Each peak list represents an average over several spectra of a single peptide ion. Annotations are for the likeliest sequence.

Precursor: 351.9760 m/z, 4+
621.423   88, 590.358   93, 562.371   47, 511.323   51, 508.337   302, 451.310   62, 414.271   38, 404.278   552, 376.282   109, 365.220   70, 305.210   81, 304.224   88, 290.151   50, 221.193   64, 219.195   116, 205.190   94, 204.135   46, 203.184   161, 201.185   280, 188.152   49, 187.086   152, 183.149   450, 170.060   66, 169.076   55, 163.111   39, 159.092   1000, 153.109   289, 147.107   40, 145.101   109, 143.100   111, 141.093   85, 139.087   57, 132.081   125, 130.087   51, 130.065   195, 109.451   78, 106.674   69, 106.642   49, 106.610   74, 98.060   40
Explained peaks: {"y1 +K(+304.21)": 451.31, "y2 +G": 508.34, "y3 +I": 621.42, "b1 +(+304.21)-V": 404.28, "b2 +W": 590.36, "a1": 376.28, "a2": 562.37, "internal-PPIG": 365.22, "Imm-W": 159.09, "cleaved tag": 305.21}
Possible peptides:
#1 (+304.21)-VWPPIGK(+304.21) 0.99
PTMs: an iTRAQ 8-plex tag on the N-terminus and an iTRAQ 8-plex tag on K7 | Molecular formula: C54[13C]14H109N15[15N]2O14 | Theoretical neutral mass: 1403.8750 Da

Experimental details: The sample under study is from Arabidopsis thaliana. Precursors were fragmented using HCD.